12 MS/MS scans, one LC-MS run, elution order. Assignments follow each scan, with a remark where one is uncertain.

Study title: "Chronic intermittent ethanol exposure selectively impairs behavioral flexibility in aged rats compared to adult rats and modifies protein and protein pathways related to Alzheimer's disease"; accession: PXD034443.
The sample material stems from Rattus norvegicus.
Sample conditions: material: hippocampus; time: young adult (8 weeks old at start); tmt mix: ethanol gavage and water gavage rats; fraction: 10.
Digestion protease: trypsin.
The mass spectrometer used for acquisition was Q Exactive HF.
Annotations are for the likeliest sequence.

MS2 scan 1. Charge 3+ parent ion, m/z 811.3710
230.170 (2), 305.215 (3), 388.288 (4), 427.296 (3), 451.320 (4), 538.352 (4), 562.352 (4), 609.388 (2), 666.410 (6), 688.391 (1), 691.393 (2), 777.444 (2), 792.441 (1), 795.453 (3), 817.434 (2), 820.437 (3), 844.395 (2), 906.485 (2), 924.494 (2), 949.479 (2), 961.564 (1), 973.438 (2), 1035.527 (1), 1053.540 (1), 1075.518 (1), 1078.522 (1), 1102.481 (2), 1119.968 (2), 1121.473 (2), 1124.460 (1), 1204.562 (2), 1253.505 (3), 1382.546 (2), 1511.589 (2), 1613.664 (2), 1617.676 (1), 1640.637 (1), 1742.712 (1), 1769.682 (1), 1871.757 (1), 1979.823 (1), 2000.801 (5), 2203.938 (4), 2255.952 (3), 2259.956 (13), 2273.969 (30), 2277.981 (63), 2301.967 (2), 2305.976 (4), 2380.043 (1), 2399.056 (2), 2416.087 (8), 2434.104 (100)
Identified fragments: no assignments
Likeliest peptide: unassigned
Precursor neutral mass: 2431.091 Da

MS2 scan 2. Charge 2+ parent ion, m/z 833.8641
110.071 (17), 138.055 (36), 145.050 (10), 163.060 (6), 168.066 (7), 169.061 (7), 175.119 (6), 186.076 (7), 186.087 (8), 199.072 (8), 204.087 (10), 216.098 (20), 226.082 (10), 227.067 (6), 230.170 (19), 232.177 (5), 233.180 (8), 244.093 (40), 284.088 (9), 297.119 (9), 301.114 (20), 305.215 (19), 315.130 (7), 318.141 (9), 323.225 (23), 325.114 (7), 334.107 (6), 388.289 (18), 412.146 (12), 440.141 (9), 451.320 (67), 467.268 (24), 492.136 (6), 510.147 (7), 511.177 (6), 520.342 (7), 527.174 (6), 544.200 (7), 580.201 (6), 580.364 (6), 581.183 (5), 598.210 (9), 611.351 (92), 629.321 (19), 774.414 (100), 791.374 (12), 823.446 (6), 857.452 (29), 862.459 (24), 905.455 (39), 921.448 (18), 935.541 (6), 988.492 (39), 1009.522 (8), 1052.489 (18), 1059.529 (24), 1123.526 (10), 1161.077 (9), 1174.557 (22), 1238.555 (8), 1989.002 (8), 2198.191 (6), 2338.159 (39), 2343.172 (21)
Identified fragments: no assignments
Likeliest peptide: not identified
Precursor neutral mass: 1665.714 Da

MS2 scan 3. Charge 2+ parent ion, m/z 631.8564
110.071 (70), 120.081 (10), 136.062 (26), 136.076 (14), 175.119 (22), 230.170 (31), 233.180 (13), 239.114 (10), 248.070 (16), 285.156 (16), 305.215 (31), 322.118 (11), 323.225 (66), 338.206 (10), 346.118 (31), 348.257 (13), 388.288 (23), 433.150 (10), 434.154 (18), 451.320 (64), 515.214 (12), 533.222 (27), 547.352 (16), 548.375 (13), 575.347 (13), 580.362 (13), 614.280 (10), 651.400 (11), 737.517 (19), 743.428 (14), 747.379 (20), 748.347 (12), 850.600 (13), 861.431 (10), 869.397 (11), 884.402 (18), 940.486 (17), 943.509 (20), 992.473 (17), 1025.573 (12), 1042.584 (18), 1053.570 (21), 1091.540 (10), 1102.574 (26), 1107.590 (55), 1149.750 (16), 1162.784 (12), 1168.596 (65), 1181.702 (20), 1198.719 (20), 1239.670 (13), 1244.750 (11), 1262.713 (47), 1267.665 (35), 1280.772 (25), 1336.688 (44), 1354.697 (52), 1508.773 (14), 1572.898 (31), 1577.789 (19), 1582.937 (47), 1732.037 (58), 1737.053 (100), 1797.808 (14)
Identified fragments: no assignments
Likeliest peptide: unidentified
Precursor neutral mass: 1261.698 Da

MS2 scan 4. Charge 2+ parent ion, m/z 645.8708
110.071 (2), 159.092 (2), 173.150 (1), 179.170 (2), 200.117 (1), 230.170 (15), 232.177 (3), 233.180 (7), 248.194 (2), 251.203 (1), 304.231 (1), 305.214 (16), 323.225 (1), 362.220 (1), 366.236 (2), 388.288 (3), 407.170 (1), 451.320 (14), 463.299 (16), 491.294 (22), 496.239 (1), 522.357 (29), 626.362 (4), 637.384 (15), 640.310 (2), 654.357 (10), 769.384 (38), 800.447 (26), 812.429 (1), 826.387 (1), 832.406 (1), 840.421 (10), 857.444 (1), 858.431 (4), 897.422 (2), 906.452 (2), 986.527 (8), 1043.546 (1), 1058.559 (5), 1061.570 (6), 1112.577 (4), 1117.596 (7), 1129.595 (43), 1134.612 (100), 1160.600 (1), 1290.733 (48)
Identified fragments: no assignments
Likeliest peptide: no confident match
Precursor neutral mass: 1289.727 Da

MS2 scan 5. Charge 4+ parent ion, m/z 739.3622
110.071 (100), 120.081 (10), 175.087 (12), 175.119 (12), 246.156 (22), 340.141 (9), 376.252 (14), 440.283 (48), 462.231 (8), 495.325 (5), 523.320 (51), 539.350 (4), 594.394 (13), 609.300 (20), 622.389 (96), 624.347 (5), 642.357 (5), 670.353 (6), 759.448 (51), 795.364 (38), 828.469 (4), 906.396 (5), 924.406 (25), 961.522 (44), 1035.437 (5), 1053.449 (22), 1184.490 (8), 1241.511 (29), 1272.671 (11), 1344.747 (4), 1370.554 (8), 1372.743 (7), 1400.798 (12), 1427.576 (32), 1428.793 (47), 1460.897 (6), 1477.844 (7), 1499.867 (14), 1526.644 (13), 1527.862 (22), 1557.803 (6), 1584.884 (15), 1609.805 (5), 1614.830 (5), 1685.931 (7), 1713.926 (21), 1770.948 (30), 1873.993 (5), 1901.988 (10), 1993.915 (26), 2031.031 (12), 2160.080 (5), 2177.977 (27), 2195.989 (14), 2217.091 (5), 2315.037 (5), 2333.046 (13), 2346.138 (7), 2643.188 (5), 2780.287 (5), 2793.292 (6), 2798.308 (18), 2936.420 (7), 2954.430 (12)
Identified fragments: no assignments
Likeliest peptide: unknown
Precursor neutral mass: 2953.420 Da

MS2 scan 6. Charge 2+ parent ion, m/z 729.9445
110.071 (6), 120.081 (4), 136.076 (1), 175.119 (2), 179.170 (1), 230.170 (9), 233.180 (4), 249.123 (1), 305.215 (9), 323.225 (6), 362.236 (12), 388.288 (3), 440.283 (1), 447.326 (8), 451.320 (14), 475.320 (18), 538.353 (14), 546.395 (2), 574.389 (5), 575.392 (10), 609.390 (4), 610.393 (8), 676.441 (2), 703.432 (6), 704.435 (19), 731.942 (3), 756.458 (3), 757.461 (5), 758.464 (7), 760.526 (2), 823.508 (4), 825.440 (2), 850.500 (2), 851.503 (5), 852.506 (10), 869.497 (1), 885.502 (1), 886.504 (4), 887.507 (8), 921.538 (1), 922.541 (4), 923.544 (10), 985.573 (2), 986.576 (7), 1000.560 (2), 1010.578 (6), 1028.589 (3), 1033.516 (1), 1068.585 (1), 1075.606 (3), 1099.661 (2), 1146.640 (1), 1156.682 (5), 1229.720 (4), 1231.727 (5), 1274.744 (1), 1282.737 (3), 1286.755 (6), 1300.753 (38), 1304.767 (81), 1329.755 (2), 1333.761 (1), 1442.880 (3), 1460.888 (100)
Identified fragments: y1+ 451.320; y2+ 538.353; y3+ 609.390; y4+ 756.458; y5+ 885.502; b1+ 362.236; b2+ 475.320; b3+ 574.389; b4+ 703.432; b5+ 850.500; b6+ 921.538; a2+ 447.326; a3+ 546.395; Imm-F 120.081; whole tag 305.215
Likeliest peptide: [+304.2071]-GIVEFASK[+304.2071] [0.90]
Error: +0.4 ppm
Matched intensity: 20%
Precursor neutral mass: 1457.874 Da

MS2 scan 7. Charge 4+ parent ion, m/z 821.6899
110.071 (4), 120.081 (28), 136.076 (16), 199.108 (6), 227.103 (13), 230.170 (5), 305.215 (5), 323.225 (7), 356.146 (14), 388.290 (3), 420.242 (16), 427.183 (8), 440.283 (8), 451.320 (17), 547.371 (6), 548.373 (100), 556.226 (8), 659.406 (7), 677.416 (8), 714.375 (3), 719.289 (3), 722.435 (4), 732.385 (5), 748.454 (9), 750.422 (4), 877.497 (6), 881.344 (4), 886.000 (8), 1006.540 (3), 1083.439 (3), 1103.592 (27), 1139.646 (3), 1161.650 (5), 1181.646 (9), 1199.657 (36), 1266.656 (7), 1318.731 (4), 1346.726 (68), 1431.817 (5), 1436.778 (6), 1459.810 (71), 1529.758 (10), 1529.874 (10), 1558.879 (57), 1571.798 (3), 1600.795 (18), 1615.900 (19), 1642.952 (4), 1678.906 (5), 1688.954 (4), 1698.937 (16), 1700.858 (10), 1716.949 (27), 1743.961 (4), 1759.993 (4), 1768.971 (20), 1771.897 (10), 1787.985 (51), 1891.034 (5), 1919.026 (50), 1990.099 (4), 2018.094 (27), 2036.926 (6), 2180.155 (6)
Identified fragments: no assignments
Likeliest peptide: no confident match
Precursor neutral mass: 3282.730 Da

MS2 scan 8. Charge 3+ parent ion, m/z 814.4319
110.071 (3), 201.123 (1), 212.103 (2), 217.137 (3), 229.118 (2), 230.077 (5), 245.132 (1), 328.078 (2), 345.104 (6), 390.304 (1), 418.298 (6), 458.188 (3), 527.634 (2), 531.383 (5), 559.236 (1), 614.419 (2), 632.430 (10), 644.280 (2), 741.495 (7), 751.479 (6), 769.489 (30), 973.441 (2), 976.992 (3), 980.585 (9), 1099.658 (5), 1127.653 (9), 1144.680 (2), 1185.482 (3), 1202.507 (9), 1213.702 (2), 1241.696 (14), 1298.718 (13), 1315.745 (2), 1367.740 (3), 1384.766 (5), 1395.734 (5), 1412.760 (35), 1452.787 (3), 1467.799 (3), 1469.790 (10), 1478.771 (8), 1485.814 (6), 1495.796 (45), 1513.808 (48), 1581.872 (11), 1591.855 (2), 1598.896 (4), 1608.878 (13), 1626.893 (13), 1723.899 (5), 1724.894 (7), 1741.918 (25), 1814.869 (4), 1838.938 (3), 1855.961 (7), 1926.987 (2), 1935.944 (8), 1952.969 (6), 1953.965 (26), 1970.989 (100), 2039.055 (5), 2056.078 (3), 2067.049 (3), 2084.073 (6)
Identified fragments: no assignments
Likeliest peptide: unassigned
Precursor neutral mass: 2440.274 Da

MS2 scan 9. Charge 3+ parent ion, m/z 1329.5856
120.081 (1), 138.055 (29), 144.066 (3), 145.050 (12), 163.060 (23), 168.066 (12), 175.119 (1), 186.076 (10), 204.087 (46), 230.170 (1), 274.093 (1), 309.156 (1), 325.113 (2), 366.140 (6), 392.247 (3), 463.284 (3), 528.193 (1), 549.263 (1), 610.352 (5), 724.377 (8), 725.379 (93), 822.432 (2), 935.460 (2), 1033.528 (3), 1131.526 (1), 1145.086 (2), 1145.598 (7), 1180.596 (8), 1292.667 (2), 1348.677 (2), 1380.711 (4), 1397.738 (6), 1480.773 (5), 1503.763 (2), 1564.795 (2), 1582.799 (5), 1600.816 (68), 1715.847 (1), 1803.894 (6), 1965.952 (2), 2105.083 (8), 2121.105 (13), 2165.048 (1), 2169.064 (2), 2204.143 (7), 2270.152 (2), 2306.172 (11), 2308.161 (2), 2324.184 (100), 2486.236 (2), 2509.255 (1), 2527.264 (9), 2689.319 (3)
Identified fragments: no assignments
Likeliest peptide: unidentified
Precursor neutral mass: 3985.735 Da

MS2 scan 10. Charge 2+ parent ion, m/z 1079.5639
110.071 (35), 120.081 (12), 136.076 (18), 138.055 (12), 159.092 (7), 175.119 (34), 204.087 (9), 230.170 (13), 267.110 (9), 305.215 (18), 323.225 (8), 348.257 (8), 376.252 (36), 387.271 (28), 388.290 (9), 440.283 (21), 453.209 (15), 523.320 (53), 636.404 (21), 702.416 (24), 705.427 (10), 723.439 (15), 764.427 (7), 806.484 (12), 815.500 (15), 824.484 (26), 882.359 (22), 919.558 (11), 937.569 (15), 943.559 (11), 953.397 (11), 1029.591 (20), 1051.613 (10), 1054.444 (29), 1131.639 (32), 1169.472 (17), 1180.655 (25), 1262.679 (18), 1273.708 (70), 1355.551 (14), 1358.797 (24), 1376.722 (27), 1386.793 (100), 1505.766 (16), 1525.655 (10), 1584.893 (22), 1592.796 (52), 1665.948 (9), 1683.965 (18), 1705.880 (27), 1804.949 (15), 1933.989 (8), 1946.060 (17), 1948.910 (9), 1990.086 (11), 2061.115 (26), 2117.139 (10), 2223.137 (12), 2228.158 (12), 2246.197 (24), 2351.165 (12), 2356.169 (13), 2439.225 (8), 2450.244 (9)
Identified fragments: no assignments
Likeliest peptide: no peptide assigned
Precursor neutral mass: 2157.113 Da

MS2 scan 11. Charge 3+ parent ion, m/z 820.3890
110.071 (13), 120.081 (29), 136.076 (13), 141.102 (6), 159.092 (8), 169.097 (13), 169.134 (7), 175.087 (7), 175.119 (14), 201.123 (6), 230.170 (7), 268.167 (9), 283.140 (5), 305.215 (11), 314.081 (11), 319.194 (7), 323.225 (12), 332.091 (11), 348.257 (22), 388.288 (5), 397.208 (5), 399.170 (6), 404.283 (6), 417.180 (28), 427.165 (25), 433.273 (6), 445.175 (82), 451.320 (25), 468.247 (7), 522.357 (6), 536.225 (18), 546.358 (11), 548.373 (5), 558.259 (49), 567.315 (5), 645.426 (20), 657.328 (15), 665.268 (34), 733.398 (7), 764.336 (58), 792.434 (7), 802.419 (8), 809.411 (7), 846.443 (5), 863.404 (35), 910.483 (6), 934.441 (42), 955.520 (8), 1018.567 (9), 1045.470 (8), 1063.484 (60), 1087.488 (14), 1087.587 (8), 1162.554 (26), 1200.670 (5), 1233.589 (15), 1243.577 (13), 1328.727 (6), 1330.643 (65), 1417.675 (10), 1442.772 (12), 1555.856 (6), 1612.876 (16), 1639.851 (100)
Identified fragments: no assignments
Likeliest peptide: unidentified
Precursor neutral mass: 2458.145 Da

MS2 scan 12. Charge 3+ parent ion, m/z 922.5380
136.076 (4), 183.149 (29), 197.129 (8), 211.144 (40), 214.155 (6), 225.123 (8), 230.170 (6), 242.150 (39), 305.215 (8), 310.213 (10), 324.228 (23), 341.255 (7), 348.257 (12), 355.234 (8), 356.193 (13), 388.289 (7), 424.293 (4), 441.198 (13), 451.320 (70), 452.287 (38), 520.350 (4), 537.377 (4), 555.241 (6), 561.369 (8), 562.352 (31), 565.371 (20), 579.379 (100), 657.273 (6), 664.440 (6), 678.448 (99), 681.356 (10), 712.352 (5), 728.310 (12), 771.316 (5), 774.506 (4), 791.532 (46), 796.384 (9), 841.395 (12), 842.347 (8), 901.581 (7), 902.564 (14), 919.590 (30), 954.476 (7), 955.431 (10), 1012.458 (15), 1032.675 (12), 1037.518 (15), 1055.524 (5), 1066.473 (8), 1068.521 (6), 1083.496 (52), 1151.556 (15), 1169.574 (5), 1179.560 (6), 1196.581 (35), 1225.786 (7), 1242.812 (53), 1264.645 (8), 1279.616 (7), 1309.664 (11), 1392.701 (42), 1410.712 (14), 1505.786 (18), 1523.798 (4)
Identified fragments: no assignments
Likeliest peptide: not identified
Precursor neutral mass: 2764.592 Da